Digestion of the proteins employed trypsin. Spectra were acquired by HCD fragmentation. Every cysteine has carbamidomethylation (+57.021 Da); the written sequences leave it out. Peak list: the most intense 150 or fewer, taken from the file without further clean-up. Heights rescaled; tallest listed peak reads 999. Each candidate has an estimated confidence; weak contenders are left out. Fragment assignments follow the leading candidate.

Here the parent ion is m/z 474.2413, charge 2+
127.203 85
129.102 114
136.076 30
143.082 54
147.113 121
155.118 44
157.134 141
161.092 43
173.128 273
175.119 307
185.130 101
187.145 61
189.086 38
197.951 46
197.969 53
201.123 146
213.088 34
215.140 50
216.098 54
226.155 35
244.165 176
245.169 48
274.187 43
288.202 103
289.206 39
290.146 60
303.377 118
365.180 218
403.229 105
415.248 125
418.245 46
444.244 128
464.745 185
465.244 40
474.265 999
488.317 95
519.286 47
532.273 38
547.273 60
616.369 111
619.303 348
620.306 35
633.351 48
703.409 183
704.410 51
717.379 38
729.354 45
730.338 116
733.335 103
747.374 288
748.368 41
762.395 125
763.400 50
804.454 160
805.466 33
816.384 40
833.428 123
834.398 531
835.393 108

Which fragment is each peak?
175.119  y1 +R
290.146  y2 +D
403.229  y3 +I
532.273  y4 +E
619.303  y5 +S
747.374  y6 +Q
834.398  y7 +S
201.123  b2 +LS
729.354  y6-H2O
730.338  y6-NH3
365.180  y6-H2O 2+
816.384  y7-H2O
173.128  a2
216.098  internal SQ
620.306  y5 isotope

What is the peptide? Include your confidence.
LSQSEIDR (firm, 99%)

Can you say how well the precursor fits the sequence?
Error -4.1 ppm vs. calculated m/z 474.2433.

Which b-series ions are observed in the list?
b2.